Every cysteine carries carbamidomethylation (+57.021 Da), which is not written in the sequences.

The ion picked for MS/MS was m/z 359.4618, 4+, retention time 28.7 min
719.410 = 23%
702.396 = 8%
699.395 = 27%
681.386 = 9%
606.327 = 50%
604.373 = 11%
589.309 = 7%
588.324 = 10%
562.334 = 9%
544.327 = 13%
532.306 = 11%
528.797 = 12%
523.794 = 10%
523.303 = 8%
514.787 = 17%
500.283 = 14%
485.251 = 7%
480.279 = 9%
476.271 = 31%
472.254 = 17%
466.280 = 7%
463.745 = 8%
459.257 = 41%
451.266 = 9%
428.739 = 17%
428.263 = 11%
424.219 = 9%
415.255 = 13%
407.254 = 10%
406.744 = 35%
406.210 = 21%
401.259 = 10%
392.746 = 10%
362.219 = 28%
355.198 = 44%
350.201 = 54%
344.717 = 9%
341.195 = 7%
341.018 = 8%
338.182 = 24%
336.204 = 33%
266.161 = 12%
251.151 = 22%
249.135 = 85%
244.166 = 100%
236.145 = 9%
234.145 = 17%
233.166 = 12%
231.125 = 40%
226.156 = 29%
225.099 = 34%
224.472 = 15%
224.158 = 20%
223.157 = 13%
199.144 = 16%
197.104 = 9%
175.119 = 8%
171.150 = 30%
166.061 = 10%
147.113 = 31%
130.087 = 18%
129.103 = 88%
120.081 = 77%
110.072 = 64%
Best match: KHIISHLFSQPK (prob. 99%)
PTMs: none; Theoretical neutral mass: 1433.8143 Da; Precursor mass error: +2.6 ppm; Backbone bonds with an ion: 10 of 11; Taxon: Homo sapiens; Measured neutral mass: 1433.818 Da; Stretches of unproven order: K1-H2
Ions assigned: 110.072: immonium H, 120.081: immonium F, 129.103: y1-H2O, 130.087: y1-NH3, 147.113: y1, 197.104: SH-CO internal, 223.157: HI-CO internal, 225.099: SH internal, 226.156: y2-H2O, 244.166: y2, 249.135: b2-NH3, 251.151: HI internal, 266.161: b2, 338.182: ISH internal, 350.201: b6-NH3^2, 362.219: b3-NH3, 406.744: b7-NH3^2, 415.255: b7^2, 428.739: y7^2, 451.266: HIIS internal, 459.257: y4, 463.745: y8-NH3^2, 472.254: y8^2, 480.279: b8-NH3^2, 485.251: SHLF internal, 523.303: b9-H2O^2, 523.794: b9-NH3^2, 528.797: y9^2, 532.306: b9^2, 562.334: b5-NH3, 606.327: y5, 699.395: b6-NH3, 719.410: y6

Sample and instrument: Sampled organism(s): Homo sapiens. Proteins were subjected to digestion with trypsin. Fragmentation was done with HCD.